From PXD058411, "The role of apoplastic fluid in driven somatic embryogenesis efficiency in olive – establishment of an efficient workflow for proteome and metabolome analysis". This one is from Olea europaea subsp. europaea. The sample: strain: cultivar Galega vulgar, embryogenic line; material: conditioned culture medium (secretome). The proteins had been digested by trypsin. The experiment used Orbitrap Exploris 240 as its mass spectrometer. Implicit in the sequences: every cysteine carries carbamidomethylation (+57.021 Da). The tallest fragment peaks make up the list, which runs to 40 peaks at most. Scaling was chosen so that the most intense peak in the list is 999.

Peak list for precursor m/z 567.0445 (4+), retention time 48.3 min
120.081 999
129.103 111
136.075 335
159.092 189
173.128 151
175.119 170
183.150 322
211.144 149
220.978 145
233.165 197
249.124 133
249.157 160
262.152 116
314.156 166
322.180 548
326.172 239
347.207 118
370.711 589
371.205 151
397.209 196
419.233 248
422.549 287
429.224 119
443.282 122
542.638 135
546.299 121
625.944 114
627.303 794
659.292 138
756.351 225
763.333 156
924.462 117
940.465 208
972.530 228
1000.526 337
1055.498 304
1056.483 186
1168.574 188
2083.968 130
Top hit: FELRPPPYPLDALEPHMSR (confidence 99%)
Mods: none | Elemental formula: C104H157N27O28S | Theoretical neutral mass: 2264.1412 Da | Explained intensity: 74% | Bond coverage: 12 of 18 | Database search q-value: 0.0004 | From protein: Superoxide dismutase (OLEA9_A108938, A0A8S0QZH7) | Position in protein: 45-63 | Precursor neutral mass: 2264.149 Da | Stretches of unproven order: F1-R4, A12-L13, P15-M17
Ion assignments: 175.119 -> y1, 262.152 -> y2, 627.303 -> y5, 314.156 -> y5^2, 756.351 -> y6, 940.465 -> y8, 1055.498 -> y9, 1168.574 -> y10, 422.549 -> y11^3, 546.299 -> b4, 322.180 -> b5^2, 370.711 -> b6^2, 419.233 -> b7^2, 1000.526 -> b8, 249.124 -> a2, 972.530 -> a8, 183.150 -> int PL-CO, 211.144 -> int PL, 326.172 -> int PLD, 397.209 -> int PLDA, 120.081 -> immonium F, 136.075 -> immonium Y